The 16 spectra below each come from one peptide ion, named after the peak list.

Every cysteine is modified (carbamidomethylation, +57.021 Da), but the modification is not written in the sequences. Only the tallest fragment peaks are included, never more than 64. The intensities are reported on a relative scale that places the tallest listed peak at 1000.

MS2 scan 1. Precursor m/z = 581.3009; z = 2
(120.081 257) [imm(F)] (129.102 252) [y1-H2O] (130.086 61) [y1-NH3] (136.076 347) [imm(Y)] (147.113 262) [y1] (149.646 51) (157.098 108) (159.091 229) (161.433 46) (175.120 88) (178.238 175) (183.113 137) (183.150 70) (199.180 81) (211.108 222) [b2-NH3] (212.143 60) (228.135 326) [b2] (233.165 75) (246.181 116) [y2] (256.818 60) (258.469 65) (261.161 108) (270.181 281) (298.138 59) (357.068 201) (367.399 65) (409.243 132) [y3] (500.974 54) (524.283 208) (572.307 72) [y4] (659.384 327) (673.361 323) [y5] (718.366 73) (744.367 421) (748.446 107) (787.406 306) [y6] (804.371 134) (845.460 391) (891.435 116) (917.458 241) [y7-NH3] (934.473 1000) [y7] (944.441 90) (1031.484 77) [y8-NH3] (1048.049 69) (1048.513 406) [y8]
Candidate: LNFNTYYVK
ID confidence: confident

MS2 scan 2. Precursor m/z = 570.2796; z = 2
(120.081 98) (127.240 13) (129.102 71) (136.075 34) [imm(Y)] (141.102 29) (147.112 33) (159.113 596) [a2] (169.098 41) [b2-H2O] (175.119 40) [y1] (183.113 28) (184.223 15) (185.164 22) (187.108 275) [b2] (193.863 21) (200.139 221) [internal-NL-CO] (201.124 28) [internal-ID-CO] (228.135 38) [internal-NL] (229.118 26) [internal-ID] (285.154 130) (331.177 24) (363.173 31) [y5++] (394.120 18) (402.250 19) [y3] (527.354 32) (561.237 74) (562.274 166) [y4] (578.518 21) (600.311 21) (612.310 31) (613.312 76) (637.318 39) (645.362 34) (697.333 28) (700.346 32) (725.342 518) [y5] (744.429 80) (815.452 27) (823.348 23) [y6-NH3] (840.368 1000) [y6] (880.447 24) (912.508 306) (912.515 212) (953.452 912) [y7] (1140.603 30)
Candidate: SVIDYCNLR
ID confidence: confident

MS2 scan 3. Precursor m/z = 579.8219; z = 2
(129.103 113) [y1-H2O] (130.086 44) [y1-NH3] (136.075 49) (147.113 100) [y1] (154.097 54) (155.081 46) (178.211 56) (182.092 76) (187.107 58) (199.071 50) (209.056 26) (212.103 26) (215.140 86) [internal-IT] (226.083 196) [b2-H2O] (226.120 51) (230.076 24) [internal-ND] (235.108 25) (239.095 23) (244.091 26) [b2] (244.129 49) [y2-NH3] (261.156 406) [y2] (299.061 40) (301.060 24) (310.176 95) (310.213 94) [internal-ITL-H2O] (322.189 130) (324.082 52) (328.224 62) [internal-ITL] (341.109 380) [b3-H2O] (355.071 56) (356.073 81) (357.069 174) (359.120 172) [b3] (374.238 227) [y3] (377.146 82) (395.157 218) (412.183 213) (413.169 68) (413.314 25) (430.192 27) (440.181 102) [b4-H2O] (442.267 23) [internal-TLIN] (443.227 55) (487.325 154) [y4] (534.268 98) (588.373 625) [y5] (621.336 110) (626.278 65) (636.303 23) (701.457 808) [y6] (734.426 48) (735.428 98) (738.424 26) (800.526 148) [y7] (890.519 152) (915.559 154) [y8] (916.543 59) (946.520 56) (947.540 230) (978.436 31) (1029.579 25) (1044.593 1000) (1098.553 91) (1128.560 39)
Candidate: ENDVITLINK
ID confidence: confident

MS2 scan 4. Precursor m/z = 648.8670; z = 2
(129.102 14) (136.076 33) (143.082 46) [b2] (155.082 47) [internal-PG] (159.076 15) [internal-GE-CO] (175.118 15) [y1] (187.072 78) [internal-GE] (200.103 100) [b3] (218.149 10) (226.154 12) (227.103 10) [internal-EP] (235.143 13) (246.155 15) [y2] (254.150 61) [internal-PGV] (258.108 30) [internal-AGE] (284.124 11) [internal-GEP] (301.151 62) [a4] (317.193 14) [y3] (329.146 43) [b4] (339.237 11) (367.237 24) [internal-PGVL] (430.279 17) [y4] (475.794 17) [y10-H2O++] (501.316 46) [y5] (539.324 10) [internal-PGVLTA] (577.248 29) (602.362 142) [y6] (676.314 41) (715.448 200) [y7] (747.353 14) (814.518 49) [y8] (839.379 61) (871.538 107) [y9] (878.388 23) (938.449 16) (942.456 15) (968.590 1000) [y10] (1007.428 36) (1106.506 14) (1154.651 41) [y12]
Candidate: AAGEPGVLTALAAR
ID confidence: confident

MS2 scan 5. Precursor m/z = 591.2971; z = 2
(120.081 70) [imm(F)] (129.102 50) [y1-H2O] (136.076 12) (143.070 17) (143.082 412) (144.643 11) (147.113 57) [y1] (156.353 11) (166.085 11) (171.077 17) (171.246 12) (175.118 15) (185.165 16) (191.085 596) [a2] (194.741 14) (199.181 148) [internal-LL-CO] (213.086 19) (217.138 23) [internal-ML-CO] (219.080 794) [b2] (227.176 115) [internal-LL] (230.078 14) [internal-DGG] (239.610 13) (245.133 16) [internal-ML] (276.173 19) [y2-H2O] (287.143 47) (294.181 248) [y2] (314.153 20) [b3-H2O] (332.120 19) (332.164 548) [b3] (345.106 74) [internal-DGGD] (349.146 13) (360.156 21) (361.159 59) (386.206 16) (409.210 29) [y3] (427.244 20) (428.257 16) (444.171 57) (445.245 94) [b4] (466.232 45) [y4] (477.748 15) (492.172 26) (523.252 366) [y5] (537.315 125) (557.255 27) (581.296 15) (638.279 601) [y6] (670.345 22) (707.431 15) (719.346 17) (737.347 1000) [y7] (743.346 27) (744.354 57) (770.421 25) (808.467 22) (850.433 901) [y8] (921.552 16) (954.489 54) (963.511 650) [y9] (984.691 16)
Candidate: SMLLVDGGDFK
ID confidence: confident

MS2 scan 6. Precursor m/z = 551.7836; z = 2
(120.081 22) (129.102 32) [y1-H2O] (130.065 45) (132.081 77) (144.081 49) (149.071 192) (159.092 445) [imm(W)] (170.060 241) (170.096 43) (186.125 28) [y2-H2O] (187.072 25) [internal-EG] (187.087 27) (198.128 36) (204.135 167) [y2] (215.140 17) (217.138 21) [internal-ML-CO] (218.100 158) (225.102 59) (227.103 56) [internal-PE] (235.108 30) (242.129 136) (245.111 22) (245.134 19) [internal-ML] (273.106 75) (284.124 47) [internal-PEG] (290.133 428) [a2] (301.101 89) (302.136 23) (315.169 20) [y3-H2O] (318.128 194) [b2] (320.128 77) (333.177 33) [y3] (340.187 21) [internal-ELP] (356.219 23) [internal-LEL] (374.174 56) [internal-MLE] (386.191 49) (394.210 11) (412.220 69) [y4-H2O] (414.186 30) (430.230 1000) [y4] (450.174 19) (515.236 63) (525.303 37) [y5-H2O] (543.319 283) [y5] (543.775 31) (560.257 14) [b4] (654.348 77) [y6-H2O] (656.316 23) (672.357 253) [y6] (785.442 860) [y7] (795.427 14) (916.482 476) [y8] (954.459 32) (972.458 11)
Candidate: WMLELPEGK
ID confidence: confident

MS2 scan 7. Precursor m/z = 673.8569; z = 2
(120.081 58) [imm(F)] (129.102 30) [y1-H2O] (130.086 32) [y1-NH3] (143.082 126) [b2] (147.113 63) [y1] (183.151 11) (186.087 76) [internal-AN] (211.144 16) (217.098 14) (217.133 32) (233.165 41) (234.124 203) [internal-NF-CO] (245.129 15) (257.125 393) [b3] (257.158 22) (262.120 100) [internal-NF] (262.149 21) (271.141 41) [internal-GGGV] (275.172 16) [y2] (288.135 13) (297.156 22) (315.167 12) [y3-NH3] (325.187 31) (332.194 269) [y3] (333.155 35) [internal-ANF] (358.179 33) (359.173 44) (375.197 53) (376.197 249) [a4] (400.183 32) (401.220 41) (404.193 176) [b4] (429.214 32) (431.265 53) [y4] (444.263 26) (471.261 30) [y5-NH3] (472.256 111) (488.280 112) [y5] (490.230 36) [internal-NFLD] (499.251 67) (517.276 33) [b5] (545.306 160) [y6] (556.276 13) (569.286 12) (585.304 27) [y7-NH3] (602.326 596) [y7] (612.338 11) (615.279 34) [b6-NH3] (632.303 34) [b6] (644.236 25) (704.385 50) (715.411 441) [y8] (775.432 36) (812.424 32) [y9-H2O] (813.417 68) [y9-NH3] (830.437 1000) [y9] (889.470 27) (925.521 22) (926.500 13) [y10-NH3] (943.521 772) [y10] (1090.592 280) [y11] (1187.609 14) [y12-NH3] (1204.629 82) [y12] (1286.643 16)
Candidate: AANFLDLGGGVGQK
ID confidence: confident

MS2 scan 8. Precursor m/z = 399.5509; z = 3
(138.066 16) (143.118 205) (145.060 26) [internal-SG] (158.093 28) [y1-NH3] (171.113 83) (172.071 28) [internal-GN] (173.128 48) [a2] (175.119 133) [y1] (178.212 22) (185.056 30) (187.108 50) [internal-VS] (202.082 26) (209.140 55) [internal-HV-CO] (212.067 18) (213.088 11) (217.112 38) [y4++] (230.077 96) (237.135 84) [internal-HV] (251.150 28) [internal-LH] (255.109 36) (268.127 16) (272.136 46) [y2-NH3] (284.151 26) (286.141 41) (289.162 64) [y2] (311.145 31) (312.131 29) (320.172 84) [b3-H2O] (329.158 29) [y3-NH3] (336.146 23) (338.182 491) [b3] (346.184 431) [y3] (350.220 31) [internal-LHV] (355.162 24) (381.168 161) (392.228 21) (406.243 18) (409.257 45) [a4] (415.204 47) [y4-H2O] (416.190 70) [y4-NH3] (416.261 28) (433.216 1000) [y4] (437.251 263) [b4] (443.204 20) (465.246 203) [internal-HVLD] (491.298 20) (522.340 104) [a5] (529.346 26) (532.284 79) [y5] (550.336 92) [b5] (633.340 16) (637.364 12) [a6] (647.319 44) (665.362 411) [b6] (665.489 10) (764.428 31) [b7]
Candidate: SLHVLDVSGNR
ID confidence: confident

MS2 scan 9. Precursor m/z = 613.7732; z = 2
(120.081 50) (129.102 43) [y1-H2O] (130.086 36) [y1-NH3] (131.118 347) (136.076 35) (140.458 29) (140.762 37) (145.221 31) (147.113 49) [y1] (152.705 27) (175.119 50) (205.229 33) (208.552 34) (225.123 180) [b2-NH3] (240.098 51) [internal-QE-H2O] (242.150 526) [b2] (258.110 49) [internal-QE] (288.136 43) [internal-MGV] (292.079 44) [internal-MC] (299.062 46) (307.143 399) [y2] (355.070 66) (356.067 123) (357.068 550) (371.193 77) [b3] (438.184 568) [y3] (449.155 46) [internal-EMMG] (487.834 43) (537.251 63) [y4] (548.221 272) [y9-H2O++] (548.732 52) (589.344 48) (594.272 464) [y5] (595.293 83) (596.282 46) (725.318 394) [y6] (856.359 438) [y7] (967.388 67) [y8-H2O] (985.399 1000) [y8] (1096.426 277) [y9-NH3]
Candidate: LQEMMGVMCK
ID confidence: confident

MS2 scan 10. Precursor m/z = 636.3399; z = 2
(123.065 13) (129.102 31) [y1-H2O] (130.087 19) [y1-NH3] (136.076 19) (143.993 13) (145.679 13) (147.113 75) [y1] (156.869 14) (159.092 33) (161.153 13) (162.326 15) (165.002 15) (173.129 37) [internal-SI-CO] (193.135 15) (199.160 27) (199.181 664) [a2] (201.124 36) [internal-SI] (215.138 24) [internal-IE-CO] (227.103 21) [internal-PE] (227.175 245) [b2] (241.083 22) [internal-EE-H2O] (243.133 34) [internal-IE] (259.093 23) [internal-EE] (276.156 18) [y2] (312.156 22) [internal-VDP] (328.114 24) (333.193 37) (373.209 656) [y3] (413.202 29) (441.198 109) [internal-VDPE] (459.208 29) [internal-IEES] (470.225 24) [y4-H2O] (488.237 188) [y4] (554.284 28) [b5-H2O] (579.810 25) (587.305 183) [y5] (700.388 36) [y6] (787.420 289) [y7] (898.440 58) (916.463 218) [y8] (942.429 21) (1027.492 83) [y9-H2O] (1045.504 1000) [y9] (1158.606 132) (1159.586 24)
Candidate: IIEESIVDPEK
ID confidence: confident

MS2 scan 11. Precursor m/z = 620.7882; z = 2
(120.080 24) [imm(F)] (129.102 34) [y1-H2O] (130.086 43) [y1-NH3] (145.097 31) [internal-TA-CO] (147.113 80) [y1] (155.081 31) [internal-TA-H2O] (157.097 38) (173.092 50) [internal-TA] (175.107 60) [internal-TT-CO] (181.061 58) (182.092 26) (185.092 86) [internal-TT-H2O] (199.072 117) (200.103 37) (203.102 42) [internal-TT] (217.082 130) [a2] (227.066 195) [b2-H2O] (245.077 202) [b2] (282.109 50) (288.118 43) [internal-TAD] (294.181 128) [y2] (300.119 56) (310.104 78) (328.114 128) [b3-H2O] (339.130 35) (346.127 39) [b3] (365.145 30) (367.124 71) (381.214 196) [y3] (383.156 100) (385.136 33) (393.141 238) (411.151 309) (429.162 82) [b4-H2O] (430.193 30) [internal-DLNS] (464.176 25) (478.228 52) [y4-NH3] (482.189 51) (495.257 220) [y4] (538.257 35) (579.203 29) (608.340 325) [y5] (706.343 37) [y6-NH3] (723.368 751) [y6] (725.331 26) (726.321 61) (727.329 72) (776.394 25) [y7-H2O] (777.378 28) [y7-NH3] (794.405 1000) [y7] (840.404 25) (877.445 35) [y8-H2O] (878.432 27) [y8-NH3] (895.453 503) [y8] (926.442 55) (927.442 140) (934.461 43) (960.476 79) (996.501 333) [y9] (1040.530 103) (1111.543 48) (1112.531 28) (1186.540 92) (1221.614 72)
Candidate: EDTTADLNSFK
ID confidence: confident

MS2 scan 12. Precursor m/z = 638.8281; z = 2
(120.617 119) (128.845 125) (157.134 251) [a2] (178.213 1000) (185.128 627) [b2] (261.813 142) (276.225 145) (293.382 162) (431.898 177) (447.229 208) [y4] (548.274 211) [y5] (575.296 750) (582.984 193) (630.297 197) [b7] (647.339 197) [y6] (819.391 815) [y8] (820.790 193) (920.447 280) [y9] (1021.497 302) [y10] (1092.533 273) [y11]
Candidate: LAATTGDVTASNR
ID confidence: confident

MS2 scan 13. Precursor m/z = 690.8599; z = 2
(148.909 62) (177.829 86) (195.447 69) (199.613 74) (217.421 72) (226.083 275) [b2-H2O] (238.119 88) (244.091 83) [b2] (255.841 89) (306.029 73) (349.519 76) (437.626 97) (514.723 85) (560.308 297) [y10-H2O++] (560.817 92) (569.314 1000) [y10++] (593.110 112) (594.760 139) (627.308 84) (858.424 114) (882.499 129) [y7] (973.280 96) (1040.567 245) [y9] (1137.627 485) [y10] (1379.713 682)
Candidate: ENPGTLDEIHKK
ID confidence: probable

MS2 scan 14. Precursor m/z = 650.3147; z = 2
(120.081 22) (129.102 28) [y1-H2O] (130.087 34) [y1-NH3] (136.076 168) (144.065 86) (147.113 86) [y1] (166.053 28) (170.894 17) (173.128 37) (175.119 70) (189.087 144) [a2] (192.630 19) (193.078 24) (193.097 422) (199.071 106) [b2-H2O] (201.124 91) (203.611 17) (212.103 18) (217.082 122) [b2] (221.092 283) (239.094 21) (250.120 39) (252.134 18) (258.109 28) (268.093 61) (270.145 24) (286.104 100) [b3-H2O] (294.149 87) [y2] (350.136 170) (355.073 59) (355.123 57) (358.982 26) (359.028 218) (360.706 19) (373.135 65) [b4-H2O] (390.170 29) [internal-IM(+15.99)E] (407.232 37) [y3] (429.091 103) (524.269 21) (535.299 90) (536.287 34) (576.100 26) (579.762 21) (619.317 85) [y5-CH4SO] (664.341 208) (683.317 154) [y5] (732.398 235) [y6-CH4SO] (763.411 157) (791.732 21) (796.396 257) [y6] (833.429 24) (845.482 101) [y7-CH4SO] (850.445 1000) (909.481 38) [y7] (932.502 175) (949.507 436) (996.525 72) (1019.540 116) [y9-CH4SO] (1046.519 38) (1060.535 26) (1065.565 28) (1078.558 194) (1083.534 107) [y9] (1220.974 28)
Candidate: DTSSLIM(+15.99)ELM(+15.99)K
ID confidence: confident

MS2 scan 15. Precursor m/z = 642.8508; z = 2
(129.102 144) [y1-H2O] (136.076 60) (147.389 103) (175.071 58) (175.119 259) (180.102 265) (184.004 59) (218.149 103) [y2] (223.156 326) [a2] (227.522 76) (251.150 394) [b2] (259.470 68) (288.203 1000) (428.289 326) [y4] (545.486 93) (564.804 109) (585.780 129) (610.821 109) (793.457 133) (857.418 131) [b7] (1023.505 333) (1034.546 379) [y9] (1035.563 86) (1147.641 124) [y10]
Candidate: HLDDTFKPLAK
ID confidence: probable

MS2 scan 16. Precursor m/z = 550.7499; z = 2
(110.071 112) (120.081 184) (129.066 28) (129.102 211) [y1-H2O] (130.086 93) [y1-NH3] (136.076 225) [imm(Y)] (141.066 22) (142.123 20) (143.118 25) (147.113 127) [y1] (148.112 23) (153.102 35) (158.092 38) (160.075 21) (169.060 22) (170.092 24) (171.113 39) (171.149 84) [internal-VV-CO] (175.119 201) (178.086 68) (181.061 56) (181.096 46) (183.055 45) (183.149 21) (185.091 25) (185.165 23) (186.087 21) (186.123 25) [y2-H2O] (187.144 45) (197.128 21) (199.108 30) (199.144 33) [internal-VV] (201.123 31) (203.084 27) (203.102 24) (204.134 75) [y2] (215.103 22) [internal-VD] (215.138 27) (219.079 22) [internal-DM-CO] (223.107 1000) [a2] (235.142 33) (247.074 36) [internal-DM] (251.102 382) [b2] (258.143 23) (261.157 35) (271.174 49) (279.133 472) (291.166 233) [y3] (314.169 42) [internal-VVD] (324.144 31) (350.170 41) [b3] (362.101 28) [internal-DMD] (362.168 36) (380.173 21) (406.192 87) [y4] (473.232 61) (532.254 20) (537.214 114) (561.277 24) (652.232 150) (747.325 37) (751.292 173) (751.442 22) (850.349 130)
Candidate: SYVVDMDSGK
ID confidence: confident

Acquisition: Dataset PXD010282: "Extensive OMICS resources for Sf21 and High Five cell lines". Organisms in this study: Spodoptera frugiperda and Trichoplusia ni. Proteins were digested with trypsin. These are deconvoluted peaks, so an ion of higher charge, the precursor included, can appear at its 1+ m/z.